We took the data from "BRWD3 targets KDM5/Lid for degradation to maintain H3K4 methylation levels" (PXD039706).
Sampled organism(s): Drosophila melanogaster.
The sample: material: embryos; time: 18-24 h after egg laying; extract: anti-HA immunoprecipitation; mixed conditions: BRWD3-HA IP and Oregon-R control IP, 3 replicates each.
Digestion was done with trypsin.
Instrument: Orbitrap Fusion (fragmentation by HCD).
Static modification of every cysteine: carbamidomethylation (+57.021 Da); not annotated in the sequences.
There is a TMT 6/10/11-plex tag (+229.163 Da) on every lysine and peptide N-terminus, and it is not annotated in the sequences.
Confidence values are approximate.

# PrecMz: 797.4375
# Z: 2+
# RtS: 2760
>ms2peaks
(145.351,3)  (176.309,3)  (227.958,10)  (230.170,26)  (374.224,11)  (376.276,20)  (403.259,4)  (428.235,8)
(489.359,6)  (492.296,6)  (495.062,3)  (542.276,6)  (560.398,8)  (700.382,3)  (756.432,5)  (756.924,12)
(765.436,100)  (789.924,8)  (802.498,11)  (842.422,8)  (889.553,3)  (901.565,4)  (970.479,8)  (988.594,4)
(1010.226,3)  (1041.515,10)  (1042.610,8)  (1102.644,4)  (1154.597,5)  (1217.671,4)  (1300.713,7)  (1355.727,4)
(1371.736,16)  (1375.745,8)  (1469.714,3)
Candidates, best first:
1. M(+15.99)DNSVNQALK, probability 99%
Molecular formula: C61[13C]8H118N16[15N]2O22S | Theoretical neutral mass: 1592.8598 Da | Precursor error: +0.4 ppm | Matched intensity: 66% | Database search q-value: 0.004 | From protein: Vitellogenin-1 (Yp1, P02843) | Location: 25-34 | Residues the ladder does not order: N6-Q7
Peaks accounted for: 230.17 (whole tag), 376.28 (y1), 428.24 (b2-CH4SO), 489.36 (y2), 542.28 (b3-CH4SO), 560.40 (y3), 765.44 (precursor-CH4SO(2+)), 802.50 (y5), 842.42 (b6-CH4SO), 901.57 (y6), 970.48 (b7-CH4SO), 988.59 (y7), 1041.52 (b8-CH4SO), 1102.64 (y8), 1154.60 (b9-CH4SO), 1217.67 (y9)